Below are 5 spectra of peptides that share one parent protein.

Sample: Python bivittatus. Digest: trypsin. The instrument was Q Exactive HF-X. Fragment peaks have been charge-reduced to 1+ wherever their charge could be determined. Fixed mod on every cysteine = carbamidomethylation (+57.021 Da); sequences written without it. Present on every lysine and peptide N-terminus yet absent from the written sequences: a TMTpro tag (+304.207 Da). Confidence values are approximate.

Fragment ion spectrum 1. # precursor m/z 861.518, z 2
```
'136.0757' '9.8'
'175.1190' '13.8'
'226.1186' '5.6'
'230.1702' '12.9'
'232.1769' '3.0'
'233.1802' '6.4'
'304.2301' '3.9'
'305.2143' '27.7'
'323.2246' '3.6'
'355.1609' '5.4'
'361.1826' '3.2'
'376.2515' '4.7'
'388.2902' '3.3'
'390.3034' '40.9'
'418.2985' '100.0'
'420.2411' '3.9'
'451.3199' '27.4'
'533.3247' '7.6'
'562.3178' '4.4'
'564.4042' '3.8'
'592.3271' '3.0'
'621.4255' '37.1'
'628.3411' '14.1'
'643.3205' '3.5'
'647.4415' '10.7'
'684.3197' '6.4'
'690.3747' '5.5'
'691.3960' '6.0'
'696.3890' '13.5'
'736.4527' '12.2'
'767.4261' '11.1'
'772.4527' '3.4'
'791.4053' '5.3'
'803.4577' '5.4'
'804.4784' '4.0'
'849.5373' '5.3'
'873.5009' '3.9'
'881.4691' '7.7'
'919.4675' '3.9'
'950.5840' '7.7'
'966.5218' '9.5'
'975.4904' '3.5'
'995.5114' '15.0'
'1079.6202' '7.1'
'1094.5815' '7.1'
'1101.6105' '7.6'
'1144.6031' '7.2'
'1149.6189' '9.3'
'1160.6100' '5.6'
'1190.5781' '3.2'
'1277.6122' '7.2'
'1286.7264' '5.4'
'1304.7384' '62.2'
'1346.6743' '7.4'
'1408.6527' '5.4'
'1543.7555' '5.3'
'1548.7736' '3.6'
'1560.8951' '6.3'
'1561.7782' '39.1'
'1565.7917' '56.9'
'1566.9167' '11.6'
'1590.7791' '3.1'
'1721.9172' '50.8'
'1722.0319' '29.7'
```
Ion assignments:
- 451.3199: y1
- 564.4042: y2
- 621.4255: y3
- 736.4527: y4
- 849.5373: y5
- 950.5840: y6
- 1079.6202: y7
- 1304.7384: y9
- 418.2985: b1
- 772.4527: b4
- 873.5009: b5
- 1101.6105: b7
- 1286.7264: y9-H2O
- 390.3034: a1
- 1722.0319: precursor
- 355.1609: PQE internal
- 684.3197: PQETLD internal
- 305.2143: cleaved tag
Candidates:
1. IPQETLDGLK | firm

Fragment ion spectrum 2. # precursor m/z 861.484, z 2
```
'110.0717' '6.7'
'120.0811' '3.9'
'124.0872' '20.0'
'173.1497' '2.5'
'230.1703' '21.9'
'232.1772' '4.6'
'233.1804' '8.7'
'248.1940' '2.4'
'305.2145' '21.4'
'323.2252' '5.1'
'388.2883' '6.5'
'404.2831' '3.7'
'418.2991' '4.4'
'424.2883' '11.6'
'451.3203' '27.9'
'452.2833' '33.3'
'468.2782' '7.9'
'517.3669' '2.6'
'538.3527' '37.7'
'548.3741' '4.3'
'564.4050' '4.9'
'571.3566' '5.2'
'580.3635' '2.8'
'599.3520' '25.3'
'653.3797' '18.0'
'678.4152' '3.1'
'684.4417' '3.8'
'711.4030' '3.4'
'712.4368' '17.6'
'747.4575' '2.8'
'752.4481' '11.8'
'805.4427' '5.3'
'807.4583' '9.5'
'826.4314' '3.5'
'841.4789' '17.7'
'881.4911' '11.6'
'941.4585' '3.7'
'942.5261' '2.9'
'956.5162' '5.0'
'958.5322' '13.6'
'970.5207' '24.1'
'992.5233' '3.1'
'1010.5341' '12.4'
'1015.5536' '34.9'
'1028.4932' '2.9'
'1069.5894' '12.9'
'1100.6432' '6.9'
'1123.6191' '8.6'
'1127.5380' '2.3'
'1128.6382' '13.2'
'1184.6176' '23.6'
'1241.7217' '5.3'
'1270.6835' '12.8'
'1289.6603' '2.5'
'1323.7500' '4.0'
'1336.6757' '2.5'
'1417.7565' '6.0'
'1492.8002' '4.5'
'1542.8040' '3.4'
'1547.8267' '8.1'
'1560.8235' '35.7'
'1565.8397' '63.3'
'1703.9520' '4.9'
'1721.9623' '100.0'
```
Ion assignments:
- 451.3203: y1
- 538.3527: y2
- 653.3797: y3
- 752.4481: y4
- 881.4911: y5
- 1010.5341: y6
- 1123.6191: y7
- 1270.6835: y8
- 452.2833: b1
- 599.3520: b2
- 712.4368: b3
- 841.4789: b4
- 970.5207: b5
- 1069.5894: b6
- 1184.6176: b7
- 992.5233: y6-H2O
- 424.2883: a1
- 571.3566: a2
- 684.4417: a3
- 942.5261: a5
- 1721.9623: precursor
- 120.0811: immonium F
- 305.2145: cleaved tag
Candidates:
1. FFLEEVDSK | firm

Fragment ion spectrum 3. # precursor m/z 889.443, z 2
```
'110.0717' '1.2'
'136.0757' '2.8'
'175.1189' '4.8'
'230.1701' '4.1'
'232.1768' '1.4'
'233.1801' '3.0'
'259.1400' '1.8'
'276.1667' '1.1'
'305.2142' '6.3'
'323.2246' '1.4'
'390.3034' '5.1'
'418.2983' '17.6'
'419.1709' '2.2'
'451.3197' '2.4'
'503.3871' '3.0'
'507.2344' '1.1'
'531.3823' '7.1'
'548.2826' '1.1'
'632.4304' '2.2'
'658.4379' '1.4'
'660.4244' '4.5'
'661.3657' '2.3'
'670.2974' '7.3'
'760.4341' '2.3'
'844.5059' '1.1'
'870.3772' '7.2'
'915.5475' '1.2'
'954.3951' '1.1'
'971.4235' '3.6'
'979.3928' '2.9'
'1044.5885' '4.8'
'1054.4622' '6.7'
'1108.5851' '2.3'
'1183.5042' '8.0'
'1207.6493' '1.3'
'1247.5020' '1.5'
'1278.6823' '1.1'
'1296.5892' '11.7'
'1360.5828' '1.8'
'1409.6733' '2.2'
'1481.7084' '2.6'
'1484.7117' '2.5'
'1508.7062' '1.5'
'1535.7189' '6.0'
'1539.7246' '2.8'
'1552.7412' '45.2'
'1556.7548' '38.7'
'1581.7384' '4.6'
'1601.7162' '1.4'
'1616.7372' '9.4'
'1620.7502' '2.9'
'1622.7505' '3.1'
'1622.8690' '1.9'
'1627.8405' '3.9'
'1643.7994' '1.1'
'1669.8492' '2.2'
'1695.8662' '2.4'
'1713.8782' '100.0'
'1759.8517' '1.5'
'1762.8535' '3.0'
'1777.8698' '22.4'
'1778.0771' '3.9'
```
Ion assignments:
- 175.1189: y1
- 276.1667: y2
- 507.2344: y4
- 670.2974: y5
- 870.3772: y7
- 971.4235: y8
- 1247.5020: y10
- 1360.5828: y11
- 418.2983: b1
- 531.3823: b2
- 660.4244: b3
- 1108.5851: b7
- 259.1400: y2-NH3
- 419.1709: y3-NH3
- 954.3951: y8-NH3
- 1054.4622: y9-CH4SO
- 1183.5042: y10-CH4SO
- 1296.5892: y11-CH4SO
- 844.5059: b5-CH4SO
- 915.5475: b6-CH4SO
- 1044.5885: b7-CH4SO
- 1207.6493: b8-CH4SO
- 1278.6823: b9-CH4SO
- 1484.7117: b10-H2O
- 390.3034: a1
- 503.3871: a2
- 632.4304: a3
- 1777.8698: precursor
- 136.0757: immonium Y
- 305.2142: cleaved tag
Candidates:
1. LIEM[+15.9949]TAEYACTR | firm

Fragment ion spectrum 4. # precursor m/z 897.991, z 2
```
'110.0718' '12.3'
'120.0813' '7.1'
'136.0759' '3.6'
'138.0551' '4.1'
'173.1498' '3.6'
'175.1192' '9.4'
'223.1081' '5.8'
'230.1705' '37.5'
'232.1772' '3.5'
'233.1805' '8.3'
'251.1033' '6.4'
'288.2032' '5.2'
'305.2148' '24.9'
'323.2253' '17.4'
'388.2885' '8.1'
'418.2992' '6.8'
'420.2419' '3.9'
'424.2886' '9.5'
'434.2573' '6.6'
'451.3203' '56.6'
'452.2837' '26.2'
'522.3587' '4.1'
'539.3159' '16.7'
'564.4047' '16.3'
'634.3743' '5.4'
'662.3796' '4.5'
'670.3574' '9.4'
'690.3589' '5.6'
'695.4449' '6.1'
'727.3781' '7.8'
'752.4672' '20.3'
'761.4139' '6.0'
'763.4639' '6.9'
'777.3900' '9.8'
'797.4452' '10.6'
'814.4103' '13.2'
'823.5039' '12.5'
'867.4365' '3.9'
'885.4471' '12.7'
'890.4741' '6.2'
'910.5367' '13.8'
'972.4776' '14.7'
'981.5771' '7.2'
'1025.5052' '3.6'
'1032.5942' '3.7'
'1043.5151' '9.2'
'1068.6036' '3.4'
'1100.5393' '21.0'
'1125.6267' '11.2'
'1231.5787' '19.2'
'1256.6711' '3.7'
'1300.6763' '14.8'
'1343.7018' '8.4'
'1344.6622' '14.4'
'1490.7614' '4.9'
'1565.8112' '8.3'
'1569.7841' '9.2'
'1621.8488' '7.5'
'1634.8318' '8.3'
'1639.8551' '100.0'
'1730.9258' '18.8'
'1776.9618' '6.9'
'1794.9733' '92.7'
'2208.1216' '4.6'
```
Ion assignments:
- 451.3203: y1
- 564.4047: y2
- 695.4449: y3
- 752.4672: y4
- 823.5039: y5
- 910.5367: y6
- 981.5771: y7
- 1068.6036: y8
- 1125.6267: y9
- 1256.6711: y10
- 1343.7018: y11
- 452.2837: b1
- 539.3159: b2
- 670.3574: b3
- 727.3781: b4
- 814.4103: b5
- 885.4471: b6
- 972.4776: b7
- 1043.5151: b8
- 1100.5393: b9
- 1231.5787: b10
- 1344.6622: b11
- 867.4365: b6-H2O
- 1025.5052: b8-H2O
- 424.2886: a1
- 1794.9733: precursor
- 120.0813: immonium F
- 305.2148: cleaved tag
Candidates:
1. FSMGSASAGMIK | firm

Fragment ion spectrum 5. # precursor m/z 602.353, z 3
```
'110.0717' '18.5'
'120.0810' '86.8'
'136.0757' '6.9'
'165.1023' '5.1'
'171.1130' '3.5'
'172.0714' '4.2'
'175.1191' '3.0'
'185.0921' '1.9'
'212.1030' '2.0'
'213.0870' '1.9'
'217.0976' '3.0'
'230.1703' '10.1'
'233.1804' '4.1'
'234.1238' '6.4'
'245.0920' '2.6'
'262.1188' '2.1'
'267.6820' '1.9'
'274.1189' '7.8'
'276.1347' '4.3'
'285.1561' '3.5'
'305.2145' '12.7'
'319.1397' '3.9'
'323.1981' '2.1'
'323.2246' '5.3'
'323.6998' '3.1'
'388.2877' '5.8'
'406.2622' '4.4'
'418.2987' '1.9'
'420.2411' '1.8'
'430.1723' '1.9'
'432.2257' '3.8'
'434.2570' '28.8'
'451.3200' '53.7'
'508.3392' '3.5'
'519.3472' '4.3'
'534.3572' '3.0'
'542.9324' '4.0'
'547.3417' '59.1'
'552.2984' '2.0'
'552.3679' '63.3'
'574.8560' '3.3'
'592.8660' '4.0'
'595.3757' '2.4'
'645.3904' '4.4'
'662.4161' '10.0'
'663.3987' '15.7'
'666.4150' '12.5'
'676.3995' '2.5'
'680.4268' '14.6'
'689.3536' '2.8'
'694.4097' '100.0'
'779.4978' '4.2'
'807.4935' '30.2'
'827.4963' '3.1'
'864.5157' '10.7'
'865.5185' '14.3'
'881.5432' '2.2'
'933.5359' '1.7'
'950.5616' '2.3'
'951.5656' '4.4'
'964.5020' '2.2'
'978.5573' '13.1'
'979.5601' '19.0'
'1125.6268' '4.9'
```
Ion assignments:
- 451.3200: y1
- 552.3679: y2
- 680.4268: y3
- 827.4963: y4
- 420.2411: y8^3
- 434.2570: b1
- 547.3417: b2
- 694.4097: b3
- 807.4935: b4
- 864.5157: b5
- 978.5573: b6
- 1125.6268: b7
- 534.3572: y2-H2O
- 267.6820: y2-H2O^2
- 662.4161: y3-H2O
- 663.3987: y3-NH3
- 676.3995: b3-H2O
- 406.2622: a1
- 519.3472: a2
- 666.4150: a3
- 779.4978: a4
- 950.5616: a6
- 171.1130: LG internal
- 172.0714: GN internal
- 234.1238: NF-CO internal
- 262.1188: NF internal
- 276.1347: FQ internal
- 285.1561: LGN internal
- 319.1397: GNF internal
- 432.2257: FLGN internal
- 120.0810: immonium F
- 305.2145: cleaved tag
Candidates:
1. ELFLGNFQTK | firm

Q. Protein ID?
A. Complex I assembly factor ACAD9, mitochondrial (ACAD9, A0A9F2R193).

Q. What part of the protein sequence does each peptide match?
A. ELFLGNFQTK (34-43), FFLEEVDSK (69-77), IPQETLDGLK (85-94), FSMGSASAGMIK (297-308), LIEMTAEYACTR (310-321).

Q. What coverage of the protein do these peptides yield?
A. 53 of the 611 residues, or 9%.